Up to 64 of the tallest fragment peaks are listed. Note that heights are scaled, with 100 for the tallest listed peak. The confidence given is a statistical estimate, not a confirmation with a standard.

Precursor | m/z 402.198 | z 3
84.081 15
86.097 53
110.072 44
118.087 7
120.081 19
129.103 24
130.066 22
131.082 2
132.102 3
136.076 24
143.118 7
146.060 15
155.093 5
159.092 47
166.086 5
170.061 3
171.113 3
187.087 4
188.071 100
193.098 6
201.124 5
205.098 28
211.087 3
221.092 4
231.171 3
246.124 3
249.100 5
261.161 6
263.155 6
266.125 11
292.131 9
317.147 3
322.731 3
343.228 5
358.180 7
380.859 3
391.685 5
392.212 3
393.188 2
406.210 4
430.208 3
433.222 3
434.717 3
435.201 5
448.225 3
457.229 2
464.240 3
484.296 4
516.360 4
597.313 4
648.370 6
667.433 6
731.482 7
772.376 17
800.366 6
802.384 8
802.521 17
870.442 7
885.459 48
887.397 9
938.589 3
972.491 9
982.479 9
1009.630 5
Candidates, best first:
- HQKEGYGLSW - 0.90
Theoretical neutral mass: 1203.5673 Da
Explained intensity: 40%
Bonds covered: 4 of 9
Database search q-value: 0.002
Measured neutral mass: 1203.572 Da
Interpreted peaks:
| m/z | ion |
|---|---|
| 84.08 | immonium K-NH3 |
| 86.10 | immonium L/I |
| 110.07 | immonium H |
| 136.08 | immonium Y |
| 159.09 | immonium W |
| 187.09 | y1-H2O |
| 205.10 | y1 |
| 249.10 | b2-NH3 |
| 266.13 | b2 |
| 292.13 | y2 |
| 391.69 | b7-H2O^2 |
| 448.23 | b8-H2O^2 |
| 457.23 | b8^2 |
| 772.38 | a7 |
| 800.37 | b7 |
| 982.48 | b9-H2O |

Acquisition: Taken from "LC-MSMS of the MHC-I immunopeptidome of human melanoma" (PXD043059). The sample was obtained from Homo sapiens. Experimental condition: extract: MHC class I immunoprecipitated peptides. Which protease was used? None; the peptides were measured undigested. Mass spectrometer used: orbitrap.